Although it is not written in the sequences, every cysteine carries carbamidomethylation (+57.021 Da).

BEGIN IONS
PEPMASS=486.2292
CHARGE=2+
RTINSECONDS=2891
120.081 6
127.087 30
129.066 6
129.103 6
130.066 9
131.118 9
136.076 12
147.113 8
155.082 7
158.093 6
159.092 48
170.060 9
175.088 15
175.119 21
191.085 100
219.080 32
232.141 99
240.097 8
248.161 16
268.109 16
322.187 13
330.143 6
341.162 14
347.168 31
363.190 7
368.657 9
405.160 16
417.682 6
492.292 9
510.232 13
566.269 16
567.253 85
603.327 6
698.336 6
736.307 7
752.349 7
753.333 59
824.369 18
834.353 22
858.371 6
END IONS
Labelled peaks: y1 +K 147.113, y2 +T 248.161, y3 +N[Deamidated] 363.190, y6 +FST 698.336, y7 +C 858.371, y1-H2O 129.103, y6-NH3^2 341.162, immonium F 120.081
Best hit: ICFSTN[Deamidated]TK, 0.85
Precursor mass error: +0.9 ppm
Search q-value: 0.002
Observed mass: 970.444 Da

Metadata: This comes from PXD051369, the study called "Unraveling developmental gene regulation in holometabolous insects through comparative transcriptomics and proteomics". Derived from Bombyx mori. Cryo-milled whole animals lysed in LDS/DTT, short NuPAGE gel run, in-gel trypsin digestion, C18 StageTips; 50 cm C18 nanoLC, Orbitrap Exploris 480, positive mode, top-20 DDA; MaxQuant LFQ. Recorded for this sample: material: whole animal; time: egg, freshly laid (white); stage: egg. Peptides were generated by digestion with trypsin. Precursors were fragmented using HCD; instrument: Orbitrap Exploris 480.